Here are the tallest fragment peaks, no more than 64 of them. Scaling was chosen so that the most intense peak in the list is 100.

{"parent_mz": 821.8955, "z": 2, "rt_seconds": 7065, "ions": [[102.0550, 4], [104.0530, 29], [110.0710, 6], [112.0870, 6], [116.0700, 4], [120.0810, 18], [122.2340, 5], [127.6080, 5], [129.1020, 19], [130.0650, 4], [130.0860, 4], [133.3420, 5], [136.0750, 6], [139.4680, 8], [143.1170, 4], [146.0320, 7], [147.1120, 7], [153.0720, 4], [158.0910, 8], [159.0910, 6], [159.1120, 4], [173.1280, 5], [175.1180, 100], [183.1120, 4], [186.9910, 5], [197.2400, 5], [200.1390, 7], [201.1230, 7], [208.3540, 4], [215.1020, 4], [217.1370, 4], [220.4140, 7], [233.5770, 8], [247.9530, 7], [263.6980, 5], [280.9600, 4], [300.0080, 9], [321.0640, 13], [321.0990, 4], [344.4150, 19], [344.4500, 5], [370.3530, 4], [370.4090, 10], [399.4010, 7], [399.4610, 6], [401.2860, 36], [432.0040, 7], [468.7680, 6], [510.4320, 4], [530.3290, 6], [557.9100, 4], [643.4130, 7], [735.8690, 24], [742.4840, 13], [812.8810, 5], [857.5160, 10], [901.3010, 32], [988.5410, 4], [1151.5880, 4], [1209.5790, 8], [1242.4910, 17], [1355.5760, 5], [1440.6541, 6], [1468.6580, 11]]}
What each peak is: imm. E = 102.0550, imm. M = 104.0530, imm. R-NH3 = 112.0870, y1-NH3 = 158.0910, int. LS-CO = 173.1280, y1 = 175.1180, int. LS-H2O = 183.1120, int. LS = 201.1230, int. DV = 215.1020, y3 = 401.2860, y4 = 530.3290, y5 = 643.4130, y6 = 742.4840, precursor-H2O^2+ = 812.8810, y7 = 857.5160, b8 = 901.3010, b11 = 1242.4910, b12 = 1355.5760, b13 = 1468.6580
Best match: GDMLSMEDVLEILR with a sodium ion in place of a proton (+21.982 Da); the site is not settled
Assignment confidence: good
Protein: Septum site-determining protein MinD (minD, P0AEZ5)
Protein positions: 191-204
Precursor neutral mass: 1641.776 Da

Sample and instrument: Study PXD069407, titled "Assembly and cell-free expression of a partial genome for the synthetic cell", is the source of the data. Peptides were produced with trypsin as the protease. The spectra were recorded on Q Exactive.